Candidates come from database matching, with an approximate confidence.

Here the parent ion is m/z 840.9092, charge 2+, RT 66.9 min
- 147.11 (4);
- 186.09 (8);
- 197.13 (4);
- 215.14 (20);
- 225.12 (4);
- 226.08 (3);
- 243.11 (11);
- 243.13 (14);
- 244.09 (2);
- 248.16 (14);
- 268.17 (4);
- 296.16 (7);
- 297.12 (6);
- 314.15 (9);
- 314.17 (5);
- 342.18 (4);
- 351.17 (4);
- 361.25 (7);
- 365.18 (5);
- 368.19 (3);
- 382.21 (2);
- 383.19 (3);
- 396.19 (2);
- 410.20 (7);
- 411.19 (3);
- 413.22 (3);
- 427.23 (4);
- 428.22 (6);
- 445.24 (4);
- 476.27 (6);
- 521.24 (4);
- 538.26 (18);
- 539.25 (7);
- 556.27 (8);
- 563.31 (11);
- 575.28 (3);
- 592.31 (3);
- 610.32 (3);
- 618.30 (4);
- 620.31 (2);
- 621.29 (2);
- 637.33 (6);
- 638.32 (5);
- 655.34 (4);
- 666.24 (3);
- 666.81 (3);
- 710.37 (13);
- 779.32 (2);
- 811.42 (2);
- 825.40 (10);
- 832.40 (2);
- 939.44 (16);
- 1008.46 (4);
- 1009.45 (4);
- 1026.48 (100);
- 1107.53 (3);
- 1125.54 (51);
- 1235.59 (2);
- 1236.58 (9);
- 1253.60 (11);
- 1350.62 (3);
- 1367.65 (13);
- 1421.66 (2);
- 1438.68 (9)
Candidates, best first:
- ELANQVSNDFSDITK	0.99
Elemental formula: C71H113N19O28
Matched intensity: 87%
Bond coverage: 13 of 14
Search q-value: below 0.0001
Residues the ladder does not order: E1-L2
Annotated peaks: 1026.48 y9, 1125.54 y10, 215.14 a2, 538.26 b5-H2O, 939.44 y8, 243.13 b2, 248.16 y2, 1367.65 y12, 710.37 y6, 1253.60 y11, 563.31 y5, 243.11 NQ internal, 825.40 y7, 1236.58 y11-NH3, 314.15 ANQ internal, 1438.68 y13, 556.27 b5, 186.09 AN internal, 539.25 b5-NH3, 296.16 b3-H2O, 361.25 y3, 410.20 b4-H2O, 428.22 b4, 476.27 y4, 637.33 b6-H2O, 314.17 b3, 638.32 b6-NH3, 147.11 y1, 655.34 b6, 1009.45 y9-NH3, 225.12 b2-H2O, 427.23 LANQ internal, 1008.46 y9-H2O, 618.30 y11-H2O(2+), 342.18 NQV internal, 1107.53 y10-H2O, 1350.62 y12-NH3, 411.19 b4-NH3, 413.22 ANQV internal, 1421.66 y13-NH3, 1235.59 y11-H2O, 832.40 parent-NH3(2+)

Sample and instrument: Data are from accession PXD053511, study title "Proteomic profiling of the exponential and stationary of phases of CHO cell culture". The material is from Cricetulus griseus. A non-antibody-producing CHO-K1GS cell line was grown in shake flasks to compare the proteome of exponential and stationary growth phases. Cells were harvested at 96 h (exponential, n = 4 flasks) and at 168 h (stationary, n = 4 flasks) after seeding. Conditions of this sample: strain: CHO-K1GS (non-antibody producing); material: cell pellet; medium: CD FortiCHO with 4 mM L-glutamine; treatment: cycloheximide before harvest; dose: 100 µg/ml for 5 min; time: 96 h (exponential phase). Proteolytic enzyme: trypsin. For these measurements the instrument was Orbitrap Eclipse and fragmentation was done by HCD.